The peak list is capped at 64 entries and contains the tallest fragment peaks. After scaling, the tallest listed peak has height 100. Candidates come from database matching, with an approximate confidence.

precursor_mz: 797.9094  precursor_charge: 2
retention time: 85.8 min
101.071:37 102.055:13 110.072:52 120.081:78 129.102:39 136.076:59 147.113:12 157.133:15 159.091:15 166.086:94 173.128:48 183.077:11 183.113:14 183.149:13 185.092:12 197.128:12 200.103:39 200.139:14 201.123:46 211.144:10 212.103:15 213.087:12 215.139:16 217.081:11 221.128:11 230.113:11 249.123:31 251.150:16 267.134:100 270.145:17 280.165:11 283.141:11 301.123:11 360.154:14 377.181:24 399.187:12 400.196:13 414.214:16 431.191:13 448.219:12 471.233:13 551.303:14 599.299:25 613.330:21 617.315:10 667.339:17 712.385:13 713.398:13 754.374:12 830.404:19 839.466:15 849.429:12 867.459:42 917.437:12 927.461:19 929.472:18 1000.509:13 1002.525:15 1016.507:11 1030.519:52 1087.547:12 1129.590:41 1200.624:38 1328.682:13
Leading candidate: LSSESLLHYVAQTF
How sure: 98%
Competing matches: nothing close
Calculated mass: 1593.8039 Da
Precursor mass error: +0.2 ppm
Share of listed intensity explained: 70%
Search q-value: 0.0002
Assignments: 267.134 y2+, 166.086 y1+, 120.081 F immonium, 136.076 Y immonium, 110.072 H immonium, 1030.519 b9+, 173.128 a2+, 201.123 b2+, 867.459 b8+, 1129.590 b10+, 200.103 int AQ, 1200.624 b11+, 101.071 Q immonium, 249.123 y2-H2O+, 599.299 b6-H2O+, 377.181 y3-H2O+, 270.145 b3-H2O+, 414.214 int LHY, 251.150 int LH, 212.103 int QT-H2O, 1002.525 a9+, 839.466 a8+, 183.113 b2-H2O+, 1328.682 b12+, 471.233 int HYVA, 400.196 int HYV, 712.385 b7-H2O+, 102.055 E immonium, 399.187 b4-H2O+, 448.219 y4-H2O+, 217.081 int SE, 230.113 int QT, 617.315 b6+

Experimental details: Sample source (organism): Drosophila melanogaster. Peptides were produced with trypsin as the protease. Data were collected with HCD fragmentation on Q Exactive.